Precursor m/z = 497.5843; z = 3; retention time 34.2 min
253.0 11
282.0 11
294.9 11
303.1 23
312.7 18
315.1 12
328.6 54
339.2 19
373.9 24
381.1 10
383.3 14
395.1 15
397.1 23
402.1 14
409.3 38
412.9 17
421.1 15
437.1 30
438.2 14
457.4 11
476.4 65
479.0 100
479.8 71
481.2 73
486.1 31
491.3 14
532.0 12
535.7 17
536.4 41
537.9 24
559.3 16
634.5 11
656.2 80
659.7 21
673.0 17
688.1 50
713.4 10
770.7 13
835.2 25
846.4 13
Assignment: M(+15.99)LIQWFPGHM(+15.99)AK (high)
Calculated mass: 1489.7210 Da
Mass error: +6.7 ppm
Share of listed intensity explained: 31%
Protein: Ribosome biogenesis GTPase A (C8U37_10814, A0A2T5IKU9)
Residues: 1-12
Taxon: Trichococcus patagoniensis
Fragment annotation: 656.2 is y6, 328.6 is y6 2+, 402.1 is y7 2+ +F, 373.9 is b3 +M(+15.99)LI, 688.1 is b5 +QW, 835.2 is b6 +F, 409.3 is b6-H2O 2+, 486.1 is b8-H2O 2+, 559.3 is y9 2+ or y5

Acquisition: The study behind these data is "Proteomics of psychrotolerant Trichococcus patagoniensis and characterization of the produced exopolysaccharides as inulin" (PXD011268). The origin of the sample is Trichococcus patagoniensis. Conditions of this sample: strain: DSM 18806T; material: cells; treatment: growth at 0 °C; extract: French press lysate, in-gel tryptic digest; fraction: gel slice d. Proteins were proteolysed with trypsin. Fragmentation: CID; instrument: LTQ Orbitrap. MS2 resolution: low (0.5 m/z tolerance).